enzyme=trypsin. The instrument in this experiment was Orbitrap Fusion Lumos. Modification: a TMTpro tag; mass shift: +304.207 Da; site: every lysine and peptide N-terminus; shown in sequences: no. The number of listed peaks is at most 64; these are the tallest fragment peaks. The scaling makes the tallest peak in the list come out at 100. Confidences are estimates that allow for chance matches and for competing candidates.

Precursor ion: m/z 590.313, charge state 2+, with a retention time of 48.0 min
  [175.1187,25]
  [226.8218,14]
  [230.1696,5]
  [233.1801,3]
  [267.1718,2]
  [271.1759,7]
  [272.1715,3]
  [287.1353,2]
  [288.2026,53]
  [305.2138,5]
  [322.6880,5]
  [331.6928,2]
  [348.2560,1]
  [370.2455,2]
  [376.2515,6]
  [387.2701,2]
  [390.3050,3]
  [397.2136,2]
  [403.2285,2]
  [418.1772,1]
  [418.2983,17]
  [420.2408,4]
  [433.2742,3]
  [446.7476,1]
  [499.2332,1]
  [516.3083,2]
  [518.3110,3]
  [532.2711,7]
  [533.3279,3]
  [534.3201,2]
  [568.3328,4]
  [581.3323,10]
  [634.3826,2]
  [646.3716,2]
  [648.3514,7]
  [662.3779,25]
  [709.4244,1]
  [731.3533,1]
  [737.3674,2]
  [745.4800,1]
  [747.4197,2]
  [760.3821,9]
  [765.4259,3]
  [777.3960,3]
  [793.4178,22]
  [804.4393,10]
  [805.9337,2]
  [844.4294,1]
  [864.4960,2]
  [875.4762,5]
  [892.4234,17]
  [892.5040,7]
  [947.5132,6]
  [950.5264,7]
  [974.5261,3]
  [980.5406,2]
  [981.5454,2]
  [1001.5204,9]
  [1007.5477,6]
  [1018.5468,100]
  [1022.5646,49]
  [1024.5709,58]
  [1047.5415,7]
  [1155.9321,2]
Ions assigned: y1 +R = 175.1187, y2 +I = 288.2026, y3 +D = 403.2285, y4 +E = 532.2711, y6 +LD = 760.3821, b1 +D = 420.2408, b2 +L = 533.3279, b3 +D = 648.3514, b4 +E = 777.3960, b5 +D = 892.4234, y2-17 = 271.1759, whole tag = 305.2138
Possible peptides:
#1 DLDEDIR (99%)
PTMs: only the fixed ones | Molecular formula: C43[13C]7H83N11[15N]2O19 | Matched intensity: 25% | Bonds covered: 6 of 6 | Precursor neutral mass: 1178.611 Da | Stretches of unproven order: none
Looks chimeric with: AGTQMVIR, charge 2, m/z 590.35; its peaks: y3 = 387.2701, b2 = 433.2742, y4 = 518.3110, b3 = 534.3201, y5 = 646.3716, b4 = 662.3779, y6 = 747.4197, b5 = 793.4178, y7 = 804.4393